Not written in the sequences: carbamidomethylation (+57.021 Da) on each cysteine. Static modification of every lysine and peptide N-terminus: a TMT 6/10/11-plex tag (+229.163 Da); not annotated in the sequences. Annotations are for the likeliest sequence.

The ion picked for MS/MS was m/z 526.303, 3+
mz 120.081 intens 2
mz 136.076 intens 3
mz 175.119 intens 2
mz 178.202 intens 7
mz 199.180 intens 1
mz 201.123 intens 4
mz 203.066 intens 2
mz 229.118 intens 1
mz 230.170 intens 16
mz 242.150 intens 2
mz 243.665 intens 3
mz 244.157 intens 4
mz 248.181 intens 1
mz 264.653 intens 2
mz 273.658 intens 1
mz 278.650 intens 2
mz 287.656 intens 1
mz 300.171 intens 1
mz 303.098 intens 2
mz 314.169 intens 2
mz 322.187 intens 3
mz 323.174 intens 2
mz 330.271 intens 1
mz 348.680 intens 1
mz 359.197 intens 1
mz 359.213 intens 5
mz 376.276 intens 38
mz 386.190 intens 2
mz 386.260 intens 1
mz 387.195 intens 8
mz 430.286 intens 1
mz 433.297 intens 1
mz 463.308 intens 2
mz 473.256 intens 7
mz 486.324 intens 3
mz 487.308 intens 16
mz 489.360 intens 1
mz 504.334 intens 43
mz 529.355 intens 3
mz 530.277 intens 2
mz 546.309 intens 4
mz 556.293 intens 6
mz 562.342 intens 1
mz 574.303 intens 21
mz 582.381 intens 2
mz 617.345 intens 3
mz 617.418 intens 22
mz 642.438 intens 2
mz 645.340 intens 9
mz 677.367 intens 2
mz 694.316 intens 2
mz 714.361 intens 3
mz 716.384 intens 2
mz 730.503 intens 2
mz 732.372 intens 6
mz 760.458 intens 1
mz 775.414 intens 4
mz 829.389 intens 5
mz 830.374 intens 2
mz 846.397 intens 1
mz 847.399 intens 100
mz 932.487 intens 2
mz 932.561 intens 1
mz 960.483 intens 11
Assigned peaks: 376.276 (y1) | 504.334 (y2) | 617.418 (y3) | 730.503 (y4) | 932.561 (y6) | 359.213 (b1) | 473.256 (b2) | 574.303 (b3) | 645.340 (b4) | 732.372 (b5) | 847.399 (b6) | 960.483 (b7) | 486.324 (y2-H2O) | 487.308 (y2-NH3) | 244.157 (y2-NH3²⁺) | 556.293 (b3-H2O) | 714.361 (b5-H2O) | 829.389 (b6-H2O) | 830.374 (b6-NH3) | 546.309 (a3) | 617.345 (a4) | 932.487 (a7) | 201.123 (internal-DI-CO) | 203.066 (internal-SD) | 229.118 (internal-DI) | 242.150 (internal-LQ) | 230.170 (intact tag)
Candidate: ENTASDILQK [firm]
Chemical formula: C62[13C]8H119N15[15N]2O23; Explained intensity: 82%; Source protein: DnaJ homolog subfamily C member 11 (Dnajc11, Q5U458); Protein positions: 425-434; Organism: Mus musculus; Precursor neutral mass: 1575.887 Da; Order not shown by the fragments: none

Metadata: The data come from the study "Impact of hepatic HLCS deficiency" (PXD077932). Sample species: Mus musculus. Experimental condition: run type: fraction series; material: liver; genotype: Hlcs floxed; time: 24 h fasted; tmt mix: eGFP-injected control and iCre-injected Hlcs liver knockout; fraction: 13. Proteolysis was carried out with trypsin. Acquisition details: instrument Orbitrap Fusion Lumos, fragmentation HCD.